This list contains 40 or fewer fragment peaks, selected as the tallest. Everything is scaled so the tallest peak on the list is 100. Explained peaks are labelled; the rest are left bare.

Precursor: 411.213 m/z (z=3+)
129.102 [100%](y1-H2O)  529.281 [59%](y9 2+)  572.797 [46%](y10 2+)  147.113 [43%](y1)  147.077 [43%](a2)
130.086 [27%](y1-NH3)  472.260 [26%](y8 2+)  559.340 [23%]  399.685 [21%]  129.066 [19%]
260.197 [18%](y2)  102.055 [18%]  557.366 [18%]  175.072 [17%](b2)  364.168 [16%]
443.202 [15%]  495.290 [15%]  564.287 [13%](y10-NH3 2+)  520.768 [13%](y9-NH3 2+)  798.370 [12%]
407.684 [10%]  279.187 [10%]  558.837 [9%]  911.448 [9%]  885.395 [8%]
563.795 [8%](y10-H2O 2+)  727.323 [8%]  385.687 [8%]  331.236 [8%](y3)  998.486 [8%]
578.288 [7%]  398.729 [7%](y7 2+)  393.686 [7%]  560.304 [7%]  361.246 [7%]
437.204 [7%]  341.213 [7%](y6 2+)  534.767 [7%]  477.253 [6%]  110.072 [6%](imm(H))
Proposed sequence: SSNFDRGHALK (0.99)
PTMs: none
Calculated mass: 1230.6105 Da
Matched intensity: 62%
Backbone bonds with an ion: 8 of 10
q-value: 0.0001
Residues whose order the peaks leave open: R6-H8

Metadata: The study covers Nitratidesulfovibrio vulgaris str. Hildenborough and Methanococcus maripaludis S2. The sample: treatment: monoculture; material: whole cells; medium: CCMA medium, anaerobic, 37 °C; time: stationary phase. Proteins were proteolysed with trypsin. Acquisition: HCD on Orbitrap Exploris 480.